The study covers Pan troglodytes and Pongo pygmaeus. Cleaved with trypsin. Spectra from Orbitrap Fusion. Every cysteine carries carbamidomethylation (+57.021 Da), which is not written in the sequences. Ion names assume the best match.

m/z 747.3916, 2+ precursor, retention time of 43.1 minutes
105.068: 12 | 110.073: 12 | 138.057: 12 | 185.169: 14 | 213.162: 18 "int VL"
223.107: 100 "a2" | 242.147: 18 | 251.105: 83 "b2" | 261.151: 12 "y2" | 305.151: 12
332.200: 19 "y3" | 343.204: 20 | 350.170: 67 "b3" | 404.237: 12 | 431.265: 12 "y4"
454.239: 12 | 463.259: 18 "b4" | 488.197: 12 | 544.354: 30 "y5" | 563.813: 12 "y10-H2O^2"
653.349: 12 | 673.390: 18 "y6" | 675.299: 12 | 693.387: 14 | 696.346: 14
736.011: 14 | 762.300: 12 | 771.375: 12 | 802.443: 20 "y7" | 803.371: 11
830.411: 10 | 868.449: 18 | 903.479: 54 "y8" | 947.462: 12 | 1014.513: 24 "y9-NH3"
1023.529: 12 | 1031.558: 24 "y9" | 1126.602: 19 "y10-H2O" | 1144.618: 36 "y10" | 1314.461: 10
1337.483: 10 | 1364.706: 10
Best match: SYVLQTEELVANK, probability 99%
PTMs: none
Elemental formula: C66H108N16O23
Calculated mass: 1492.7773 Da
Error: -5.8 ppm
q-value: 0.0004
Peptide ends: one end was not made by the enzyme
Residues the ladder does not order: S1-Y2, N12-K13